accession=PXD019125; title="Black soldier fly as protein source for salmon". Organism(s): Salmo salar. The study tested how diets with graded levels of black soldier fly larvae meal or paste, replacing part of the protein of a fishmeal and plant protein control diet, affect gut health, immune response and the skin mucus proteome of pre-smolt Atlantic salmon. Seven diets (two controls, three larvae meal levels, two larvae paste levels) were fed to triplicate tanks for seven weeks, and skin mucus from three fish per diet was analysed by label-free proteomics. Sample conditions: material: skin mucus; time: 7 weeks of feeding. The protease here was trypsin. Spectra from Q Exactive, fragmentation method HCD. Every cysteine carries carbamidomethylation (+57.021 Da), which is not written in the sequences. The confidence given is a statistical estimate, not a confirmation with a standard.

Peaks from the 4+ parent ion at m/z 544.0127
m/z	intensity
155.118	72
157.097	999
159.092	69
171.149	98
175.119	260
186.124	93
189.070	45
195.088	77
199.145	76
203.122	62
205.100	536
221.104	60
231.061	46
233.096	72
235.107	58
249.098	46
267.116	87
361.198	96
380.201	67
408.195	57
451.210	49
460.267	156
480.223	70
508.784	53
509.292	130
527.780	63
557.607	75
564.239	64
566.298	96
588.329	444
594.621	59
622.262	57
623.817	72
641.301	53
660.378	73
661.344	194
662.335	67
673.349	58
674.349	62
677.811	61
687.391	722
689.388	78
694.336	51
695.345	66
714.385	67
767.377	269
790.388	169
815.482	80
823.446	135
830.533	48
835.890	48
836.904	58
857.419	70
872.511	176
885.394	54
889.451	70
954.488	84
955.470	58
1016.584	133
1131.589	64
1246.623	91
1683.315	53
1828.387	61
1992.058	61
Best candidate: TMAAQHGMVDDGSGKVQVWR
Confidence: confident
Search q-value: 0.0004; From protein: Macrophage-capping protein (LOC106560322, A0A1S3KJ37); Residues: 376-395; Neutral mass: 2172.022 Da
Identified fragments:
* 159.092 = Imm-W
* 175.119 = y1+
* 186.124 = internal-GK
* 189.070 = internal-GM
* 195.088 = internal-HG
* 205.100 = a2+
* 231.061 = internal-DD
* 233.096 = b2+
* 361.198 = y2+
* 460.267 = y3+
* 508.784 = y9++
* 557.607 = y15+++
* 566.298 = y10++
* 588.329 = y4+
* 623.817 = y11++
* 673.349 = y12++
* 687.391 = y5+
* 767.377 = y14++
* 815.482 = y6+
* 872.511 = y7+
* 1131.589 = y10+
* 1246.623 = y11+